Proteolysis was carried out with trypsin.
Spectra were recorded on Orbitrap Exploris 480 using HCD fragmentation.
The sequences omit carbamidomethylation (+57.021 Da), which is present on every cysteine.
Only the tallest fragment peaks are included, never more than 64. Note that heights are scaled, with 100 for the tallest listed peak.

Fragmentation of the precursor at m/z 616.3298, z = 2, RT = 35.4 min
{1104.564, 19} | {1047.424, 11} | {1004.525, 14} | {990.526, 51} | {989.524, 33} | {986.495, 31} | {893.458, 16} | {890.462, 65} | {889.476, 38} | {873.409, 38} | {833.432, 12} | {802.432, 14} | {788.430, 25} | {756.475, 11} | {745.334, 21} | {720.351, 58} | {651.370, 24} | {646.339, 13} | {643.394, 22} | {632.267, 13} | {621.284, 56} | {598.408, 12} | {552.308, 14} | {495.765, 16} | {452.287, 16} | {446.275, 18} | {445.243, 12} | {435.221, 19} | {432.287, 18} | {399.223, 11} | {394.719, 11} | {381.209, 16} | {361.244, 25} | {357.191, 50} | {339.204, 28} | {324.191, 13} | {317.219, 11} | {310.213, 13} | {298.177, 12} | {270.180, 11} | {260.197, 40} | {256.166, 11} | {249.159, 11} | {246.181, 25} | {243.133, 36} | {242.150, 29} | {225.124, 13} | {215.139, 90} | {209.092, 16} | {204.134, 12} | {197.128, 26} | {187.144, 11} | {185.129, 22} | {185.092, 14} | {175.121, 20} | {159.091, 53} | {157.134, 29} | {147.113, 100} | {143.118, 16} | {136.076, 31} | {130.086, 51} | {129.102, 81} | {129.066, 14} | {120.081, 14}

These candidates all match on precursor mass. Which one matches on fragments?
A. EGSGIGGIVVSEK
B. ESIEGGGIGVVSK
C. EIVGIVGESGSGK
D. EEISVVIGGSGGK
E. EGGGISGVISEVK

Choose C, EIVGIVGESGSGK. Matching b and y ions: 1 for A, 2 for B, 10 for C, 2 for D and 3 for E.

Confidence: high, 99%
Peak assignments: 147.11 (y1), 215.14 (a2), 129.10 (y1-H2O), 890.46 (y10), 720.35 (y8), 621.28 (y7), 130.09 (y1-NH3), 243.13 (b2), 989.52 (y11), 435.22 (y5), 381.21 (b4-H2O), 324.19 (b3-H2O), 225.12 (b2-H2O), 204.13 (y2), 833.43 (y9), 270.18 (IVG internal), 399.22 (b4)